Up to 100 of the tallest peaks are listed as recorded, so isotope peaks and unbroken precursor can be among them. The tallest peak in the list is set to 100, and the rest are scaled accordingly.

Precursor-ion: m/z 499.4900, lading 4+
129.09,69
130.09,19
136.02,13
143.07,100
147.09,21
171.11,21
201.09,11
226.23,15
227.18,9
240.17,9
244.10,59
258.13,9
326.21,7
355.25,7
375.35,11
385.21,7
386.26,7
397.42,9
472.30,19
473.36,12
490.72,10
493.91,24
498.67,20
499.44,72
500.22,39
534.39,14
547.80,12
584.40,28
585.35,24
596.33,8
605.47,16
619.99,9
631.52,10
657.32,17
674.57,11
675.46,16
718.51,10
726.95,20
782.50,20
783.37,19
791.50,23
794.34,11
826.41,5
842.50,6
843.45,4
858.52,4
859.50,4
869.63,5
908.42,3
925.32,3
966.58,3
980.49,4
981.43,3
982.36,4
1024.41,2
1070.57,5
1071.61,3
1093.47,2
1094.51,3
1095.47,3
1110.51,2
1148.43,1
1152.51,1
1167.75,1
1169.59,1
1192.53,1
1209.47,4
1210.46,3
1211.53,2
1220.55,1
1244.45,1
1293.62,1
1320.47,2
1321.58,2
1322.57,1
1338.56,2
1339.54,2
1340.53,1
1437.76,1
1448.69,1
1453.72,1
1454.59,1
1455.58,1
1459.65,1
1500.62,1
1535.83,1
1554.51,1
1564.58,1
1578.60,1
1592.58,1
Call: GISGVENEDNWHGKPMPK
Probability correct: 0.99
Mods: none | Elemental formula: C86H131N25O28S | Theoretical neutral mass: 1993.9316 Da | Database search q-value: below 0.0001 | Protein match: transketolase (tktl2.L, Q9I8J7) | Location: 250-267 | Order taken from the database: G1-I2, G4-V5, N7-E8, H12-K14
Peaks accounted for:
129.09  y1-H2O
143.07  a2
147.09  y1
171.11  b2
226.23  y2-H2O
240.17  b3-H2O
244.10  y2
258.13  b3
375.35  y3
472.30  y4
490.72  y8++
547.80  y9++
596.33  y10-H2O++
605.47  y10++
657.32  y6 or b7
726.95  y12++
782.50  y13-H2O++
791.50  y13++
794.34  y7
869.63  y15++
980.49  y8
981.43  y8 13C
1094.51  y9
1209.47  y10
1210.46  y10 13C

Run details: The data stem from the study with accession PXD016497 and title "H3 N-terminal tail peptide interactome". The biological material was derived from Xenopus laevis. Sample conditions: material: egg extract; extract: biotinylated H3.3 N-terminal tail peptide pull-down, streptavidin beads. Protease for the digest: trypsin. Instrument: Orbitrap Fusion (fragmentation by HCD). Low-resolution MS/MS; allow 0.5 m/z on fragment masses.